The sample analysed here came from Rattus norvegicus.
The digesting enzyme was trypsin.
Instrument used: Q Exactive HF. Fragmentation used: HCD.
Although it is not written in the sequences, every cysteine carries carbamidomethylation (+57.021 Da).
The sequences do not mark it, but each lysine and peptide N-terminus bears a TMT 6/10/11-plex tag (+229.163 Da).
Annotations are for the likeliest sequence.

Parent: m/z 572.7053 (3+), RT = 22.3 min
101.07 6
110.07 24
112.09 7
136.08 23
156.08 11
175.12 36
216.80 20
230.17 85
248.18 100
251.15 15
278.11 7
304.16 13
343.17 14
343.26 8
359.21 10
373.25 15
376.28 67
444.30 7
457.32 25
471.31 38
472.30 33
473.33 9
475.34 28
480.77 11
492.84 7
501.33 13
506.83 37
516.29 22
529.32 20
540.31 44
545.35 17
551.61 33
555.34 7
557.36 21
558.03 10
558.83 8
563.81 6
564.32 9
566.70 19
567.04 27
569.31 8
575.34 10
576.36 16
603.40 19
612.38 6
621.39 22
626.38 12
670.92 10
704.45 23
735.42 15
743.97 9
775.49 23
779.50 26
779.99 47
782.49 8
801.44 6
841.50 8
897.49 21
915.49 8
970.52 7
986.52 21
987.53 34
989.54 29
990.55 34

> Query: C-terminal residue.
K (lysine).

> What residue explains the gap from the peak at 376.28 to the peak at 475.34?
The match is valine (V): gap 99.06, residue mass 99.07.

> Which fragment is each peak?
[(376.28, "y1"), (475.34, "y2"), (603.40, "y3"), (704.45, "y4"), (775.49, "y5"), (373.25, "b3++"), (471.31, "b5++"), (506.83, "b6++"), (557.36, "b7++"), (621.39, "b8++"), (670.92, "b9++"), (612.38, "b8-H2O++"), (566.70, "prec-H2O+++"), (567.04, "prec-NH3+++"), (101.07, "Q immonium"), (230.17, "cleaved tag")]

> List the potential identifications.
KTGPVATQVK - 0.99

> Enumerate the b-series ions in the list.
b3, b5, b6, b7, b8 and b9.

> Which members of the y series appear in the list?
y1, y2, y3, y4 and y5.

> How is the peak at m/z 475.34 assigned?
m/z 475.34 is identified as y2, representing the last 2 residues (VK), charge 1+.